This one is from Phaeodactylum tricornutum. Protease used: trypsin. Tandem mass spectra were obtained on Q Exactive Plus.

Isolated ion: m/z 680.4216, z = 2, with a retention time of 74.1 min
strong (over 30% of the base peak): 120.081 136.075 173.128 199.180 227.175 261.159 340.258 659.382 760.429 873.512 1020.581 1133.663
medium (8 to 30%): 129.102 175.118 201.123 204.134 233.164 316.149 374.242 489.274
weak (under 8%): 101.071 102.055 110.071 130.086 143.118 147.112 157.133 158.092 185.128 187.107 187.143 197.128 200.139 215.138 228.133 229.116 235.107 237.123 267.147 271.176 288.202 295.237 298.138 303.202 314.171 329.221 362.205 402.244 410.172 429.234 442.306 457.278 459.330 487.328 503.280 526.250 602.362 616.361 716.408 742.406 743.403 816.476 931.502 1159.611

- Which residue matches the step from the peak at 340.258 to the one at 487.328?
  The difference is 147.070, which corresponds to phenylalanine (F), residue mass 147.068.

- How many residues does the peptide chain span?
  It contains 12 residues.

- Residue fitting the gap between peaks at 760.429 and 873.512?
  The spacing comes out at 113.083. That corresponds to leucine or isoleucine (L/I), residue mass 113.084.

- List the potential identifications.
  LILFITGLSNIR
Estimated confidence: 99%

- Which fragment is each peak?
  120.081: imm F, 158.092: y1-NH3, 173.128: LS-CO internal, 175.118: y1, 187.143: IT-CO internal, 197.128: IT-H2O internal, 199.180: a2, 200.139: NI-CO internal, 201.123: LS internal, 215.138: IT internal, 227.175: b2, 228.133: NI internal, 233.164: LF-CO internal, 261.159: LF internal, 271.176: y2-NH3, 288.202: y2, 340.258: b3, 362.205: FIT internal, 374.242: ILF internal, 402.244: y3, 459.330: a4, 487.328: b4, 489.274: y4, 602.362: y5, 659.382: y6, 743.403: y7-NH3, 760.429: y7, 873.512: y8, 1020.581: y9, 1133.663: y10

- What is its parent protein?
  Aminoacyl-tRNA synthetase class II (D/K/N) domain-containing protein (PTTT1_LOCUS1635, A0A8J9SUG6), residues 135 to 146.

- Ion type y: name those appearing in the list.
  y1, y2, y3, y4, y5, y6, y7, y8, y9 and y10.

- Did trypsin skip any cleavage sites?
  None were missed.